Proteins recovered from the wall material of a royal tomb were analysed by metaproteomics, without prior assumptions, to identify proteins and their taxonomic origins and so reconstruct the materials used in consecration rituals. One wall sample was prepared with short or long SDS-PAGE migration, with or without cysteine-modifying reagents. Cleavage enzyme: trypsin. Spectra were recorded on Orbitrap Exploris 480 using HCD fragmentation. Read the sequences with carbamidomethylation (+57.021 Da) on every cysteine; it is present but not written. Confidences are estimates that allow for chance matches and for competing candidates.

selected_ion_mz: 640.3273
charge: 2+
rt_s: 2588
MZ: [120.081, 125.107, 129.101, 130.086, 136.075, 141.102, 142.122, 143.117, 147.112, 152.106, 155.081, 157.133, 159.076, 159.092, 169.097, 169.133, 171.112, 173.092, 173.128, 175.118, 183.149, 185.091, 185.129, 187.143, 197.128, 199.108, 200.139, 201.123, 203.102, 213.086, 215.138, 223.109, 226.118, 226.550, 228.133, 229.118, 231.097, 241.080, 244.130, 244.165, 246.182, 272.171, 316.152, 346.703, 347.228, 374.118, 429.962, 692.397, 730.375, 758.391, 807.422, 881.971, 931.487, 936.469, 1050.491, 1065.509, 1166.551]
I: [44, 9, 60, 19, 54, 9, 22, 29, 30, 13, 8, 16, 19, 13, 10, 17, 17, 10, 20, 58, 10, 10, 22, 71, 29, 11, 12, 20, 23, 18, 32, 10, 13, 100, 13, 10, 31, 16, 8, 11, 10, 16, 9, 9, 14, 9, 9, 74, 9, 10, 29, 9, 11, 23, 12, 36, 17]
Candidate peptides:
  LTEEDPTFTVK - confident
Modified residues: none | Molecular formula: C57H90N12O21 | Calculated mass: 1278.6343 Da | Precursor neutral mass: 1278.640 Da | Order not shown by the fragments: P6-F8
Annotated peaks: 692.397 -> y6, 187.143 -> a2, 129.101 -> y1-H2O, 120.081 -> imm. F, 1065.509 -> y9, 215.138 -> b2, 147.112 -> y1, 197.128 -> b2-H2O, 807.422 -> y7, 936.469 -> y8, 130.086 -> y1-NH3, 1166.551 -> y10, 347.228 -> y3, 246.182 -> y2, 374.118 -> internal EED, 346.703 -> y6++